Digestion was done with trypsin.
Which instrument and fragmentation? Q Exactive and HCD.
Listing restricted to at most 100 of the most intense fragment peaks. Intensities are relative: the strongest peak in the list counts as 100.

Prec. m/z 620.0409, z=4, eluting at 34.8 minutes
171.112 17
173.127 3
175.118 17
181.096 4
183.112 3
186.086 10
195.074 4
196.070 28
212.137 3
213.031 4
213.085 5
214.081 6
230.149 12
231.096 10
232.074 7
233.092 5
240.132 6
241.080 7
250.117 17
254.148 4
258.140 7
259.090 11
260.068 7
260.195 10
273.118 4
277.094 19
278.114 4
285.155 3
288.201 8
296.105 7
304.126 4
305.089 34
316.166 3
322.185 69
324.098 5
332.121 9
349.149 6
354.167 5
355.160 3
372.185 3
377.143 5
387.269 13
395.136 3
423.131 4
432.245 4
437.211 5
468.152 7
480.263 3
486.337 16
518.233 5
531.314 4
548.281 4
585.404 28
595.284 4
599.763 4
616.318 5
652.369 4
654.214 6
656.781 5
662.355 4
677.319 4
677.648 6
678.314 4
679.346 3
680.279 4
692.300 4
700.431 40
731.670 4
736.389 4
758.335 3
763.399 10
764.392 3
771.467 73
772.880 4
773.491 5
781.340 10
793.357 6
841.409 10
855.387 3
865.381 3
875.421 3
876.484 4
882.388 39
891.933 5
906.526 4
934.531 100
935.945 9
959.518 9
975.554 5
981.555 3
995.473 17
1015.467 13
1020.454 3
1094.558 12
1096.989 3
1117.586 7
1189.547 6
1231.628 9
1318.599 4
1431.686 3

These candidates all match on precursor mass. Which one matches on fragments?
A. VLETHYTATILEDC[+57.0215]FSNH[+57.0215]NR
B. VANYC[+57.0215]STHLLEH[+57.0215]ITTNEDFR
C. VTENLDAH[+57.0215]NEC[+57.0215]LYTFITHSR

Answer: B
Matched b and y ions by option: 4 for A, 20 for B and 3 for C.

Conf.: 0.90
Identified fragments: 322.185 [y2]; 882.388 [y7]; 171.112 [b2]; 175.118 [y1]; 995.473 [y8]; 1015.467 [y16^2]; 781.340 [y6]; 841.409 [y13^2]; 349.149 [int. ANY]; 1189.547 [y9]; 793.357 [y19^3]; 677.648 [y16^3 iso1]; 891.933 [y14^2]; 437.211 [y3]; 595.284 [y9^2]; 677.319 [y16^3]; 1318.599 [y10]; 731.670 [y17^3]; 772.880 [y12^2]; 285.155 [b3]; 865.381 [y7-NH3]; 1431.686 [y11]; 1096.989 [y17^2]